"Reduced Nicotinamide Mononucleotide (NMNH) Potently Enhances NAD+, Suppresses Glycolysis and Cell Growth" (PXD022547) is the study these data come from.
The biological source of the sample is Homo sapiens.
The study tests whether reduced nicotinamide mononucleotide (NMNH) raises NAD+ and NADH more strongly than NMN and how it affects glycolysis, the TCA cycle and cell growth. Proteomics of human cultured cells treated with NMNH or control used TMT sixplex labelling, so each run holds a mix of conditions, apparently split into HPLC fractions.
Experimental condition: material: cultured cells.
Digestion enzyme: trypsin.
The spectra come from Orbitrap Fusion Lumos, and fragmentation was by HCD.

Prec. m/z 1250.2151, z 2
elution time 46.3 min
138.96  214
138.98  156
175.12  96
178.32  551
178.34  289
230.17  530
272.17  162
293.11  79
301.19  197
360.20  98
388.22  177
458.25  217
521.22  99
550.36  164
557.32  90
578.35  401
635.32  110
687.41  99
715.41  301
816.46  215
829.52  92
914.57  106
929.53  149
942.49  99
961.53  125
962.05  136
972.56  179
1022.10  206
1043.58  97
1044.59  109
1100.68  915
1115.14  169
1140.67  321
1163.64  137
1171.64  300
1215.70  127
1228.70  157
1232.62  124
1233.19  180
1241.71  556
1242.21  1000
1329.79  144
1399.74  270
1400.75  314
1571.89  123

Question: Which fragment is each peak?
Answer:
| m/z | ion |
|---|---|
| 1242.21 | precursor-NH3(2+) 13C |
| 1100.68 | y(7) |
| 1241.71 | precursor-NH3(2+) |
| 230.17 | cleaved tag |
| 578.35 | b(3) |
| 1400.75 | b(10) 13C |
| 715.41 | b(4) |
| 1171.64 | b(8) |
| 1399.74 | b(10) |
| 458.25 | y(3) |
| 816.46 | b(5) |
| 550.36 | a(3) |
| 272.17 | y(2) |
| 929.53 | b(6) |
| 1215.70 | y(8) |
| 961.53 | y(14)(2+) |
| 1044.59 | b(7) 13C |
| 914.57 | y(5) |
| 687.41 | a(4) |
| 1043.58 | b(7) |
| 175.12 | y(1) |
| 557.32 | y(4) |

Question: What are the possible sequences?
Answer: GYK(tmt)HTLNQIDSVK(tmt)VWPR
Confidence: 99%